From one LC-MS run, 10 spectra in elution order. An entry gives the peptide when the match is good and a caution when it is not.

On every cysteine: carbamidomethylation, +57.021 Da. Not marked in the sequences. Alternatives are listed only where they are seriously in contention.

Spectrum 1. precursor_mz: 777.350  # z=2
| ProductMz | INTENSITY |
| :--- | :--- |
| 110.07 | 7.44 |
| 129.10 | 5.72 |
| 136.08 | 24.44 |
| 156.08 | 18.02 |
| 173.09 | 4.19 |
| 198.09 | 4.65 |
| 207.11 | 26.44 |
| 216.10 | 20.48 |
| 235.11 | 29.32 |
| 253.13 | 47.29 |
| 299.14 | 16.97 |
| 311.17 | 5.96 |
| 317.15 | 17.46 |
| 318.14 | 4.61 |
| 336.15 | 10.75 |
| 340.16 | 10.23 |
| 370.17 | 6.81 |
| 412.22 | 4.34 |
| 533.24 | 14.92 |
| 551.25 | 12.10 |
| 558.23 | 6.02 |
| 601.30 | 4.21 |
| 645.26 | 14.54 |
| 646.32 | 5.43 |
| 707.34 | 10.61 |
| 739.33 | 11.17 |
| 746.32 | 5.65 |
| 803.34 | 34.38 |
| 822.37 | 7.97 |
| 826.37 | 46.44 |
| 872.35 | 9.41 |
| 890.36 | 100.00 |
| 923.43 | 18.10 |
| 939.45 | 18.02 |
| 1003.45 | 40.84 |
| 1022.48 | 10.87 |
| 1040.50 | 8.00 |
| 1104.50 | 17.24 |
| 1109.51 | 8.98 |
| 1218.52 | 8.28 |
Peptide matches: unidentified

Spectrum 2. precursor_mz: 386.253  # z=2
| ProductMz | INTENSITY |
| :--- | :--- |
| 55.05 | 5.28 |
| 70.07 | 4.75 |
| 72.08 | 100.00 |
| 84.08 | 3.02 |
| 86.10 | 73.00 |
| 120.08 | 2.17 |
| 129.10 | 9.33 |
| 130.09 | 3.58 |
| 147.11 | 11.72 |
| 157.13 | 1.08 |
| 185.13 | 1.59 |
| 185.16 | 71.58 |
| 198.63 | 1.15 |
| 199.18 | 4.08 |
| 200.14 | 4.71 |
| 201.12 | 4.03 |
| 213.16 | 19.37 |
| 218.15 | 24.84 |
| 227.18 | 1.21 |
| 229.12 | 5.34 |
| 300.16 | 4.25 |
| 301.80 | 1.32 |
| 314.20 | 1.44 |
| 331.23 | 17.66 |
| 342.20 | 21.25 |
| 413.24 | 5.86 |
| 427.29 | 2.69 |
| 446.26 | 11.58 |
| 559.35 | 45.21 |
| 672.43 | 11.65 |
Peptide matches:
* VILDALK | about even
* VLIDAIK | less likely
* VILDLAK | less likely
Peak assignments, assuming the first:
m/z 72.08: imm(V)
m/z 86.10: imm(L/I)
m/z 185.16: a2
m/z 559.35: y5
m/z 342.20: ILD internal
m/z 213.16: b2
m/z 331.23: y3
m/z 147.11: y1
m/z 672.43: y6
m/z 446.26: y4
m/z 129.10: y1-H2O
m/z 413.24: ILDA internal
m/z 229.12: LD internal
m/z 300.16: LDA internal
m/z 199.18: IL-CO internal
m/z 201.12: LD-CO internal
m/z 130.09: y1-NH3
m/z 84.08: imm(K-NH3)
m/z 185.13: AL internal
m/z 314.20: y3-NH3
m/z 227.18: IL internal
m/z 157.13: AL-CO internal

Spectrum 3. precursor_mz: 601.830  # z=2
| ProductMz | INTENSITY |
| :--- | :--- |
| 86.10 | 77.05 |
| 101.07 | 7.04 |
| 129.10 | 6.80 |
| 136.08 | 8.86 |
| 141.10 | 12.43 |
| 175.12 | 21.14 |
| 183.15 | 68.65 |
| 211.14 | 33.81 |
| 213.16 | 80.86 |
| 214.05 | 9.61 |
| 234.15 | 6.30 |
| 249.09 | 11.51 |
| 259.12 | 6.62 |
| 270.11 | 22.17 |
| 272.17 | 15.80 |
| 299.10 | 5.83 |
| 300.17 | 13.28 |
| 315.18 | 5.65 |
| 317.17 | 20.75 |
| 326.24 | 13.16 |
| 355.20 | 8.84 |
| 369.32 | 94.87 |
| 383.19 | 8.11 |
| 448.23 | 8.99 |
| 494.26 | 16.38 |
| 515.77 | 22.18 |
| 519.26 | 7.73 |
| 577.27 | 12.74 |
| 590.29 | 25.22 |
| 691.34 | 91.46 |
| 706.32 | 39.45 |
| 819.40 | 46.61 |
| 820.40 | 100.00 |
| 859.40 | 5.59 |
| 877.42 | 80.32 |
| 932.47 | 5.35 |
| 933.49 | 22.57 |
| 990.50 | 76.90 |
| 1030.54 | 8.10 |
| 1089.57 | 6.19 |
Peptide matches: unidentified
Part of the spectrum fits: GDPIIEESWR, 2+, precursor 601.30. Ions: y1 175.12, b3 270.11, b4 383.19, y3 448.23, y4 577.27, y5 706.32, y6 819.40

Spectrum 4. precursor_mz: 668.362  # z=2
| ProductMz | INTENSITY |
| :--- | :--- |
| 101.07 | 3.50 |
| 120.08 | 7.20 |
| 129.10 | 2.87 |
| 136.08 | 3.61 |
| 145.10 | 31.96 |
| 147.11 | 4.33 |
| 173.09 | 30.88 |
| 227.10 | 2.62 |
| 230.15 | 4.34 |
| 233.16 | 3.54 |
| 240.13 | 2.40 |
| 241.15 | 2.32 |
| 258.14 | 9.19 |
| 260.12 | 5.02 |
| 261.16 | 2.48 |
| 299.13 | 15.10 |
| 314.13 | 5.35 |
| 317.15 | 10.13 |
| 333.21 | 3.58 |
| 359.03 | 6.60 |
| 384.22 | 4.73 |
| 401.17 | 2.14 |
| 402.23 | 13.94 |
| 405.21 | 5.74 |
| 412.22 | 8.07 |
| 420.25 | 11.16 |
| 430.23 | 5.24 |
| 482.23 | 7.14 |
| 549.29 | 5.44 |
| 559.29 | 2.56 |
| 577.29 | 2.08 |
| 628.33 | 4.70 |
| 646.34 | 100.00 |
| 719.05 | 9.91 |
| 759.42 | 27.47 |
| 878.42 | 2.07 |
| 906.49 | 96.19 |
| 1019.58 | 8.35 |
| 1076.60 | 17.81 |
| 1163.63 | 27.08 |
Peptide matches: no peptide assigned

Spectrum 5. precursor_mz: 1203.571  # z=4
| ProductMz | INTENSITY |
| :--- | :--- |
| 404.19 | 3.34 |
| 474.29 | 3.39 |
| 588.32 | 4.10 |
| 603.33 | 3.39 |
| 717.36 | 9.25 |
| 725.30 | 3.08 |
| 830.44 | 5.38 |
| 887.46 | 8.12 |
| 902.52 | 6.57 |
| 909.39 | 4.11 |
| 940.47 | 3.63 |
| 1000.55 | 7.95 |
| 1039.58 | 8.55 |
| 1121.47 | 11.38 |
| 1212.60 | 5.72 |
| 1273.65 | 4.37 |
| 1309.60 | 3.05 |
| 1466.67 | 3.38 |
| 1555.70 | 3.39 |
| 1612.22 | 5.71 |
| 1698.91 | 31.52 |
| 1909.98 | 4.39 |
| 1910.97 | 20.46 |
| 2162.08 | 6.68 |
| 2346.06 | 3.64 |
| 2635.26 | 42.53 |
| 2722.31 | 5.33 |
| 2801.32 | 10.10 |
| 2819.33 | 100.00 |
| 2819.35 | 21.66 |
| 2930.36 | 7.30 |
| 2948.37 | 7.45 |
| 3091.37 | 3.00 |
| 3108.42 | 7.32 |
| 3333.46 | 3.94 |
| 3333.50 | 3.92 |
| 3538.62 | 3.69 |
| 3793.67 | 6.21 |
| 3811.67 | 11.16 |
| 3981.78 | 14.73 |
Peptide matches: unidentified

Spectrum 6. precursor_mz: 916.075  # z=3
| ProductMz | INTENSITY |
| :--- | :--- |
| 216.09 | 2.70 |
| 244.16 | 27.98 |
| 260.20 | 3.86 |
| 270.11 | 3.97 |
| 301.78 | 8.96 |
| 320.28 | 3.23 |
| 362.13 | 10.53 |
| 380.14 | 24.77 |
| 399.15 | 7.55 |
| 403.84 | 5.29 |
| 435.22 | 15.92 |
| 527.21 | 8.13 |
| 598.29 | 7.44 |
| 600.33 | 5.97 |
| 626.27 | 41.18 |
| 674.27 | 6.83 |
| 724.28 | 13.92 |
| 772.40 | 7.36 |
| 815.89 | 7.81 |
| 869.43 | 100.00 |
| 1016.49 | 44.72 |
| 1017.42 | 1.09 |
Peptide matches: unidentified

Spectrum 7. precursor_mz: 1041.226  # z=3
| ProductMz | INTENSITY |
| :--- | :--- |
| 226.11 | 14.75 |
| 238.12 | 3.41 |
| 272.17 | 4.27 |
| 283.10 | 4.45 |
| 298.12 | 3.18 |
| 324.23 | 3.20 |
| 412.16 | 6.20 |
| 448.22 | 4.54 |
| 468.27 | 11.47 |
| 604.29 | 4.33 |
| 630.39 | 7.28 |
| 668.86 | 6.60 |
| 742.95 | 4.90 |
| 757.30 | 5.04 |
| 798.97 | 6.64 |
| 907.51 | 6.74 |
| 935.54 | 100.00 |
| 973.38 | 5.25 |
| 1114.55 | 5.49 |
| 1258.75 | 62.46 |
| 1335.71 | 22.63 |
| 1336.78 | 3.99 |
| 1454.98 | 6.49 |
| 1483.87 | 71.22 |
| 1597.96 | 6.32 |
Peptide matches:
* [Gln->pyro-Glu]-QWNPTGTSDTDLIILPQPLIPVNHLISR | about even
Peak assignments:
m/z 935.54: y8
m/z 1483.87: y13
m/z 1258.75: y11
m/z 468.27: y8++
m/z 412.16: b3
m/z 324.23: ILP internal
m/z 298.12: b2

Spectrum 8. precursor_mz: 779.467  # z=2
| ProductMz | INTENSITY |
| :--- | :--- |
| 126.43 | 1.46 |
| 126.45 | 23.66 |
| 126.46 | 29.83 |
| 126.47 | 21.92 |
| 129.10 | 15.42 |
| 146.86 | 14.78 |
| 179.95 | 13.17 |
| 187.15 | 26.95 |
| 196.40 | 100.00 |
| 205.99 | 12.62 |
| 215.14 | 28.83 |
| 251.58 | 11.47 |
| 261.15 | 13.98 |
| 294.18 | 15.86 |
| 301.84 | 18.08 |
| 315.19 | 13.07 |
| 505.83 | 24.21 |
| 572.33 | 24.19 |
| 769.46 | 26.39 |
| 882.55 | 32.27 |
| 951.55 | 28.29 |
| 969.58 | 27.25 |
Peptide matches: unidentified

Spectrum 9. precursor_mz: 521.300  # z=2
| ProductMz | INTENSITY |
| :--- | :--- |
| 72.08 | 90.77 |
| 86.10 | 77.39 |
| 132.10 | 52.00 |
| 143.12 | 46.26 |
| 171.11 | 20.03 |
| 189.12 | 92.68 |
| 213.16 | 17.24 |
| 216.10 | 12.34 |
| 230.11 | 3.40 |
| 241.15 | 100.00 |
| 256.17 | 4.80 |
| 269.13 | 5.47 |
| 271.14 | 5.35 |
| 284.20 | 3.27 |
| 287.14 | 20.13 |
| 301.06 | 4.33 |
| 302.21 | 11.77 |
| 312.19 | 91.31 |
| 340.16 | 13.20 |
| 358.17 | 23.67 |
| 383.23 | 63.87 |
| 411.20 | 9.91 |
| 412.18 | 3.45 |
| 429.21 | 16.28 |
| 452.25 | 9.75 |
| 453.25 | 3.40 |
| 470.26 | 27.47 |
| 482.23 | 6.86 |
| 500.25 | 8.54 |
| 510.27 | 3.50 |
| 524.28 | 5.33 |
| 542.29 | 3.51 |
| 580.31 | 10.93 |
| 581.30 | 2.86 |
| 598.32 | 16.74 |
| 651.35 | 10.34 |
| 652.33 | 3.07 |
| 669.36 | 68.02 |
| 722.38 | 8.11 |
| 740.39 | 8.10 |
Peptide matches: unidentified

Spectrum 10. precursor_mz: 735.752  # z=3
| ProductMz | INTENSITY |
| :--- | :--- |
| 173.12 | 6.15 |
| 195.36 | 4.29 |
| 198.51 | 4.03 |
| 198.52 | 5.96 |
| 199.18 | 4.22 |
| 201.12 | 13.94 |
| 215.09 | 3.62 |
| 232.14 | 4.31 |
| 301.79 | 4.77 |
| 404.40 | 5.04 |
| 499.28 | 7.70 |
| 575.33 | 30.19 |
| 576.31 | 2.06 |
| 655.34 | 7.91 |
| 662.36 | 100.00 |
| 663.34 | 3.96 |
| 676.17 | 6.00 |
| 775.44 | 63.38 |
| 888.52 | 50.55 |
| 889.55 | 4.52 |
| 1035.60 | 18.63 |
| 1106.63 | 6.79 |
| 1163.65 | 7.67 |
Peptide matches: unassigned

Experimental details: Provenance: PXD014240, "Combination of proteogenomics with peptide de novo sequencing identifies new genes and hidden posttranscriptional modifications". Source species: Sordaria macrospora. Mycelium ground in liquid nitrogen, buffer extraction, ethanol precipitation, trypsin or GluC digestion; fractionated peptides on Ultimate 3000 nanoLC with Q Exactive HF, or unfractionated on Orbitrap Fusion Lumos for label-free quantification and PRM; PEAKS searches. Experimental condition: strain: R19027 (wild type); genotype: wild type; genome: PRJNA391581; material: mycelium; time: 7 days; medium: BMM liquid medium; method: trypsin digestion, pH 8. Digestion enzyme: trypsin.